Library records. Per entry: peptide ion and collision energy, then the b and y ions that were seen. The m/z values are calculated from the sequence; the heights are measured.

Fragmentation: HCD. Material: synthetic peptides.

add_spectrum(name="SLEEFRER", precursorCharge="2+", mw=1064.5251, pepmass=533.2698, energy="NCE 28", peak_list=[(175.119, 100, "y1"), (201.123, 52, "b2"), (304.169, 60, "y4++"), (330.166, 12, "b3"), (368.690, 53, "y5++"), (433.212, 27, "y6++"), (459.209, 6, "b4"), (460.263, 3, "y3"), (489.754, 11, "y7++"), (607.331, 12, "y4"), (736.374, 9, "y5"), (762.378, 11, "b6"), (865.416, 17, "y6"), (891.421, 75, "b7")])

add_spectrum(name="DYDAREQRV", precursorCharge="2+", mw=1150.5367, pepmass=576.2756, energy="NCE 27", peak_list=[(279.098, 4, "b2"), (344.198, 1, "y5++"), (379.717, 100, "y6++"), (394.124, 3, "b3"), (402.246, 25, "y3"), (437.230, 5, "y7++"), (517.736, 10, "b8++"), (518.762, 91, "y8++"), (531.289, 4, "y4"), (621.263, 2, "b5"), (750.305, 24, "b6"), (878.364, 2, "b7")])

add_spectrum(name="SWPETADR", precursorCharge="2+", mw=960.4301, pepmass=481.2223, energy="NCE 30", peak_list=[(175.119, 10, "y1"), (274.119, 23, "b2"), (344.667, 58, "y6++"), (361.183, 3, "y3"), (462.231, 24, "y4"), (591.273, 15, "y5"), (688.326, 100, "y6")])

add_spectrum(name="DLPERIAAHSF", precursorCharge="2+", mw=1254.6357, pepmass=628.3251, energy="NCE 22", peak_list=[(166.086, 15, "y1"), (229.118, 7, "b2"), (253.118, 17, "y2"), (390.177, 18, "y3"), (461.214, 13, "y4"), (502.270, 85, "b9++"), (514.270, 87, "y9++"), (532.251, 5, "y5"), (545.786, 100, "b10++"), (570.812, 97, "y10++"), (724.399, 3, "b6"), (795.436, 12, "b7"), (801.437, 3, "y7"), (866.473, 23, "b8"), (1003.532, 10, "b9"), (1027.532, 13, "y9")])

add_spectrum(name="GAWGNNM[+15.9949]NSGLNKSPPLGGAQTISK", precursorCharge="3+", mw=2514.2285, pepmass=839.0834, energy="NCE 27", peak_list=[(129.066, 1, "b2"), (147.113, 1, "y1"), (234.145, 6, "y2"), (315.145, 6, "b3"), (347.229, 1, "y3"), (372.167, 6, "b4"), (448.277, 2, "y4"), (486.210, 2, "b5"), (486.280, 4, "y10++"), (534.806, 100, "y11++"), (576.335, 1, "y5"), (578.322, 4, "y12++"), (642.370, 4, "y13++"), (699.391, 5, "y14++"), (704.394, 4, "y7"), (724.323, 6, "b14++"), (747.288, 2, "b7"), (761.415, 14, "y8"), (772.849, 3, "b15++"), (784.444, 5, "y16++"), (827.960, 4, "y17++"), (874.499, 4, "y9"), (884.981, 7, "y18++"), (958.499, 7, "y19++"), (971.552, 27, "y10"), (1015.520, 10, "y20++"), (1068.605, 49, "y11"), (1072.542, 10, "y21++"), (1101.053, 32, "y22++"), (1118.468, 1, "b11"), (1155.637, 10, "y12"), (1194.092, 3, "y23++"), (1232.511, 3, "b12"), (1360.606, 2, "b13"), (1447.638, 9, "b14")])

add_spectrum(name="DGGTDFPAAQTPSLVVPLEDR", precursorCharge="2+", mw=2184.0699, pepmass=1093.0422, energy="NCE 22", peak_list=[(175.119, 2, "y1"), (290.146, 4, "y2"), (331.125, 2, "b4"), (419.188, 3, "y3"), (446.152, 4, "b5"), (593.220, 20, "b6"), (629.325, 100, "y5"), (690.273, 2, "b7"), (728.394, 33, "y6"), (761.310, 8, "b8"), (796.936, 45, "y15++"), (827.462, 9, "y7"), (832.347, 14, "b9"), (870.470, 16, "y16++"), (927.983, 2, "y17++"), (940.546, 2, "y8"), (960.406, 16, "b10"), (1007.018, 2, "y19++"), (1027.578, 2, "y9"), (1035.529, 1, "y20++"), (1061.453, 27, "b11"), (1124.631, 51, "y10"), (1225.679, 28, "y11"), (1353.737, 14, "y12"), (1358.622, 5, "b14"), (1424.774, 11, "y13"), (1457.691, 13, "b15"), (1495.812, 3, "y14"), (1556.759, 34, "b16"), (1592.864, 29, "y15")])

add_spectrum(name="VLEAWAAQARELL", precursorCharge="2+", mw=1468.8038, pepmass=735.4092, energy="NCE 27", peak_list=[(132.102, 5, "y1"), (213.160, 88, "b2"), (245.186, 9, "y2"), (342.202, 55, "b3"), (374.229, 2, "y3"), (413.239, 45, "b4"), (529.293, 6, "y9++"), (530.330, 20, "y4"), (548.799, 6, "b10++"), (564.812, 1, "y10++"), (599.319, 22, "b5"), (601.367, 33, "y5"), (613.320, 24, "b11++"), (629.333, 2, "y11++"), (669.862, 3, "b12++"), (670.356, 20, "b6"), (685.875, 2, "y12++"), (729.425, 33, "y6"), (741.393, 7, "b7"), (800.462, 74, "y7"), (869.452, 3, "b8"), (871.500, 100, "y8"), (940.489, 2, "b9"), (1057.579, 65, "y9"), (1096.590, 6, "b10"), (1128.616, 37, "y10"), (1225.632, 14, "b11"), (1257.659, 36, "y11"), (1338.716, 2, "b12"), (1370.743, 2, "y12")])

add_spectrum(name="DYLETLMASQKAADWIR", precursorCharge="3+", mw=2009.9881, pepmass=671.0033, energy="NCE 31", peak_list=[(175.119, 11, "y1"), (279.098, 85, "b2"), (288.203, 2, "y2"), (392.182, 14, "b3"), (430.243, 2, "y7++"), (474.282, 32, "y3"), (521.224, 3, "b4"), (537.788, 14, "y9++"), (573.307, 24, "y10++"), (589.309, 12, "y4"), (622.272, 2, "b5"), (638.827, 43, "y11++"), (660.346, 20, "y5"), (695.369, 33, "y12++"), (731.383, 40, "y6"), (745.893, 80, "y13++"), (810.414, 100, "y14++"), (859.478, 24, "y7"), (866.956, 76, "y15++"), (987.537, 11, "y8"), (1074.569, 27, "y9"), (1145.606, 31, "y10"), (1276.647, 16, "y11")])

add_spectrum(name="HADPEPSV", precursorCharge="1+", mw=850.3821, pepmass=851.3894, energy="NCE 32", peak_list=[(205.118, 7, "y2"), (209.103, 40, "b2"), (302.171, 100, "y3"), (324.130, 74, "b3"), (421.183, 6, "b4"), (528.266, 24, "y5"), (550.226, 69, "b5"), (643.293, 13, "y6"), (734.310, 6, "b7")])